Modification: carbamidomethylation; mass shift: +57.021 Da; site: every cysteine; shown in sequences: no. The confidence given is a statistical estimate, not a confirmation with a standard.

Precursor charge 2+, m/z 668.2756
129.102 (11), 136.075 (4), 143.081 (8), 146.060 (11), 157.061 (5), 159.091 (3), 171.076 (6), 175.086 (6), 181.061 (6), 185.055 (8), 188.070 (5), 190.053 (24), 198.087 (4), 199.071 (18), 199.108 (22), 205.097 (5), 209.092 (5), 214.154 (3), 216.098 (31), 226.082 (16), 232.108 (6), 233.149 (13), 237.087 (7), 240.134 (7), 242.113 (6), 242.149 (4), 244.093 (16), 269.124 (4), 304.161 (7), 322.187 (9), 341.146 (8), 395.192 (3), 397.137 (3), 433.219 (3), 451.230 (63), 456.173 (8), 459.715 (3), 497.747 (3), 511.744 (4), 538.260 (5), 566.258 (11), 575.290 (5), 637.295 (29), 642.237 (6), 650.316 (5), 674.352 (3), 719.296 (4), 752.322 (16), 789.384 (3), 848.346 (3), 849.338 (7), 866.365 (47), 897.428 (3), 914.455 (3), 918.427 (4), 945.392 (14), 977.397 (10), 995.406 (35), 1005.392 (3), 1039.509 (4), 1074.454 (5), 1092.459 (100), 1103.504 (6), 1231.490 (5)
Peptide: NEPENDADERF, high
Chemical formula: C54H78N16O24 | Calculated monoisotopic mass: 1334.5375 Da | Matched intensity: 59% | Bond coverage: 8 of 10 | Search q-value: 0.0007 | Source protein: MYG1 protein C27H6.8 (C27H6.8, O17606) | Location: 163-173 | Protein's organism: Caenorhabditis elegans | Precursor neutral mass: 1334.537 Da | Residues whose order the peaks leave open: N1-E2, R10-F11
Matched peaks:
  1092.459 y9
  451.230 y3
  866.365 y7
  995.406 y8
  216.098 a2
  637.295 y5
  226.082 b2-H2O
  244.093 b2
  752.322 y6
  566.258 y4
  977.397 y8-H2O
  322.187 y2
  341.146 b3
  456.173 internal PEND
  849.338 y7-NH3
  642.237 internal PENDAD
  1074.454 y9-H2O
  433.219 y3-H2O
  848.346 y7-H2O

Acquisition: The sample under study is from Caenorhabditis elegans. Proteins were subjected to digestion with chymotrypsin.